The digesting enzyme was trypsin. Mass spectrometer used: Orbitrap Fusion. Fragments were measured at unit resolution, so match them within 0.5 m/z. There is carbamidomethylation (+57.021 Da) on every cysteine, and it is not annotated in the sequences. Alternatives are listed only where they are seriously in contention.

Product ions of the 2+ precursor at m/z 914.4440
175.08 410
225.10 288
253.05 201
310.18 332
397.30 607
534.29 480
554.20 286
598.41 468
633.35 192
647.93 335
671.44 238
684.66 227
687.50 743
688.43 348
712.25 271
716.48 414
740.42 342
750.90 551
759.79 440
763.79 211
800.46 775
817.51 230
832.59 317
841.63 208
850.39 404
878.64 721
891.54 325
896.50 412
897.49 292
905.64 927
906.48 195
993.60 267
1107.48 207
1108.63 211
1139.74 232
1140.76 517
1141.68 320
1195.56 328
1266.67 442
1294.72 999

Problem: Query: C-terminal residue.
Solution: Lysine, K.

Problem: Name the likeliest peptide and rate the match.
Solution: {"EAIHDGRVDMAVHSYK": "very high, 99%"}

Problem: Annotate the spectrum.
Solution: 310.18 = y2 +YK, 397.30 = y3 +S, 534.29 = y4 +H, 633.35 = y5 +V, 878.64 = b8, 993.60 = b9 +D, 1195.56 = b11 +MA, 598.41 = b11 2+, 1294.72 = b12 +V, 647.93 = b12 2+, 716.48 = b13 2+ +H, 817.51 = y7-H2O, 1107.48 = b10-NH3, 905.64 = parent-H2O 2+

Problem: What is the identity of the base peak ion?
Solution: Identity of m/z 1294.72: b12 - the first 12 residues (EAIHDGRVDMAV), charge 1+.

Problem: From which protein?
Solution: Porphobilinogen deaminase (hemC, A0QR18), residues 67 to 82.